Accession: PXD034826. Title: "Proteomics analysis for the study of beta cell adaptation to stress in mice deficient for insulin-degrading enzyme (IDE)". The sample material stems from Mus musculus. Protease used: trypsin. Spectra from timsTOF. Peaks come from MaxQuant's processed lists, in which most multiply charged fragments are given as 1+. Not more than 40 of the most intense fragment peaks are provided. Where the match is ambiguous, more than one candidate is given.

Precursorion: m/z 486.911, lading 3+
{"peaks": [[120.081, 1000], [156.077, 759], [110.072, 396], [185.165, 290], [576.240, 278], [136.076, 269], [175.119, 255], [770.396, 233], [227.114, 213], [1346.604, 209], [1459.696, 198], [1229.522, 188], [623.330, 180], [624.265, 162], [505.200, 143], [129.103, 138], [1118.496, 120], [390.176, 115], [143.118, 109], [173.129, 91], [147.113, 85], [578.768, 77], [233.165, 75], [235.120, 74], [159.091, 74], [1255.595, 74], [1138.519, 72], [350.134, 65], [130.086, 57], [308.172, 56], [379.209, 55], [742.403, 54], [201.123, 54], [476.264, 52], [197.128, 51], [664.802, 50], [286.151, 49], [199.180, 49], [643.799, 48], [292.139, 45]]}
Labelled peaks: {"110.072": "Imm-H", "120.081": "Imm-F", "136.076": "Imm-Y", "156.077": "y1+", "227.114": "y2+", "235.120": "internal-PH", "292.139": "internal-PHG", "308.172": "internal-HGI", "350.134": "internal-ADY", "379.209": "internal-HGIA", "390.176": "y3+", "476.264": "internal-PHGIA", "505.200": "y4+", "576.240": "y5+", "623.330": "b6+", "742.403": "a7+", "770.396": "b7+"}
Putative peptide: FPHGIAFLADYAH
Estimated probability: 99%
Theoretical neutral mass: 1457.7092 Da | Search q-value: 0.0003 | From protein: Alpha-N-acetylgalactosaminidase (Naga, Q9QWR8) | Organism: Mus musculus | Measured neutral mass: 1457.711 Da | Termini: one end was not made by the enzyme